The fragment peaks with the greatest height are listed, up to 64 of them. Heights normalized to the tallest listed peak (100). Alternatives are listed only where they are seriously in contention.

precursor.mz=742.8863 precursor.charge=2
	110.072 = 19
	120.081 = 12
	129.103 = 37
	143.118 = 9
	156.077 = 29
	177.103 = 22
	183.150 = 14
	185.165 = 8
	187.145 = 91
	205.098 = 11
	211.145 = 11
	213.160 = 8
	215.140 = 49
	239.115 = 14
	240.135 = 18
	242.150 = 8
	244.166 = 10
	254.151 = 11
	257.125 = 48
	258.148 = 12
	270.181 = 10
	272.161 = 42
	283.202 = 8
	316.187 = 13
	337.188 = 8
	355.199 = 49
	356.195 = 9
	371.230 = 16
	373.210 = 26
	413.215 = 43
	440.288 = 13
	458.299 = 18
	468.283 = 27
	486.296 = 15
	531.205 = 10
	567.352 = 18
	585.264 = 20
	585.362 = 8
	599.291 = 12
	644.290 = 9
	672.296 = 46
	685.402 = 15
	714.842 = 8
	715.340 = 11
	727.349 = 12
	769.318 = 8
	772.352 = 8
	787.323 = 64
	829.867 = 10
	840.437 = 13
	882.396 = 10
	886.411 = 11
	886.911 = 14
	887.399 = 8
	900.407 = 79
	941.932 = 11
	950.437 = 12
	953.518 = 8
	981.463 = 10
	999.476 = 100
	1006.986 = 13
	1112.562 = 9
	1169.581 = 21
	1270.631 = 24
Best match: TLTGIVIDSGDGVTH (confident, 99%)
Mods: none
Chemical formula: C63H105N17O24
Calculated monoisotopic mass: 1483.7518 Da
Mass error: +4.2 ppm
Bonds covered: 12 of 14
Measured neutral mass: 1483.758 Da
Peaks accounted for:
	110.072 = 19 [H immonium]
	120.081 = 12 [unknown]
	129.103 = 37 [unknown]
	143.118 = 9 [unknown]
	156.077 = 29 [y1]
	177.103 = 22 [unknown]
	183.150 = 14 [unknown]
	185.165 = 8 [internal IV-CO]
	187.145 = 91 [a2]
	205.098 = 11 [unknown]
	211.145 = 11 [unknown]
	213.160 = 8 [internal IV]
	215.140 = 49 [b2]
	239.115 = 14 [y2-H2O]
	240.135 = 18 [internal GVT-H2O]
	242.150 = 8 [unknown]
	244.166 = 10 [unknown]
	254.151 = 11 [internal LTG-H2O]
	257.125 = 48 [y2]
	258.148 = 12 [internal GVT]
	270.181 = 10 [internal GIV]
	272.161 = 42 [internal LTG]
	283.202 = 8 [unknown]
	316.187 = 13 [b3]
	337.188 = 8 [unknown]
	355.199 = 49 [b4-H2O]
	356.195 = 9 [y3]
	371.230 = 16 [internal TGIV]
	373.210 = 26 [b4]
	413.215 = 43 [y4]
	440.288 = 13 [unknown]
	458.299 = 18 [a5]
	468.283 = 27 [b5-H2O]
	486.296 = 15 [b5]
	531.205 = 10 [unknown]
	567.352 = 18 [b6-H2O]
	585.264 = 20 [y6]
	585.362 = 8 [b6]
	599.291 = 12 [unknown]
	644.290 = 9 [unknown]
	672.296 = 46 [y7]
	685.402 = 15 [unknown]
	714.842 = 8 [unknown]
	715.340 = 11 [unknown]
	727.349 = 12 [unknown]
	769.318 = 8 [y8-H2O]
	772.352 = 8 [unknown]
	787.323 = 64 [y8]
	829.867 = 10 [unknown]
	840.437 = 13 [unknown]
	882.396 = 10 [y9-H2O]
	886.411 = 11 [unknown]
	886.911 = 14 [unknown]
	887.399 = 8 [unknown]
	900.407 = 79 [y9]
	941.932 = 11 [unknown]
	950.437 = 12 [unknown]
	953.518 = 8 [unknown]
	981.463 = 10 [y10-H2O]
	999.476 = 100 [y10]
	1006.986 = 13 [unknown]
	1112.562 = 9 [y11]
	1169.581 = 21 [y12]
	1270.631 = 24 [y13]

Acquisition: The sample comes from Homo sapiens. Fragmentation mode: HCD.